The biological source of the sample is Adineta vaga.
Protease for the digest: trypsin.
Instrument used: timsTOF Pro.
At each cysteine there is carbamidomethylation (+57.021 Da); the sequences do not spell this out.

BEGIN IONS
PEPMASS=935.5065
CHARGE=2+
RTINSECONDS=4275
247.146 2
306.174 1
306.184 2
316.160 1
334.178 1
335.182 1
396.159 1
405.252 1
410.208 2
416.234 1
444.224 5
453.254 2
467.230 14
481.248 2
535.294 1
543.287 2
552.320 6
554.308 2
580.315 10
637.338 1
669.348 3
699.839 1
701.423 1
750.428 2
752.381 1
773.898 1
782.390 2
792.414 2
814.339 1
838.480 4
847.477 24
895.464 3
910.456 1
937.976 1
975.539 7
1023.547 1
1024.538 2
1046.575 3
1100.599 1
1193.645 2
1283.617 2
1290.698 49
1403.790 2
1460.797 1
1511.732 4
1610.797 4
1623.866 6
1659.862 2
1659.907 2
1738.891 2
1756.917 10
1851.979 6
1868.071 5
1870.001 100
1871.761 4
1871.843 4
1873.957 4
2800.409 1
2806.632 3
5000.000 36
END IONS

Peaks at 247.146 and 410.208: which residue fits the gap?
Peak-to-peak difference 163.062; matches tyrosine (Y), residue mass 163.063.

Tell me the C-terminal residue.
R, arginine.

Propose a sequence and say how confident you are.
1) VFYGIPFAQPPVEHLR | 99%

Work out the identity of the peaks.
b2 247.146, int YGI 334.178, b3 410.208, int PFAQ 444.224, b4 467.230, int FYGI 481.248, a5 552.320, y4 554.308, b5 580.315, y11-NH3^2 637.338, y6 750.428, y7 847.477, y8 975.539, y9 1046.575, y10 1193.645, y11 1290.698, y12 1403.790, y13 1460.797, y14 1623.866, precursor 1870.001

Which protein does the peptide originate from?
Carboxylic ester hydrolase (EDS130_LOCUS1189, A0A813MZN2, Adineta ricciae), residues 43 to 58; it is shared, with other genes numbering 1.

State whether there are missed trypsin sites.
None.

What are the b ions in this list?
b2, b3, b4 and b5.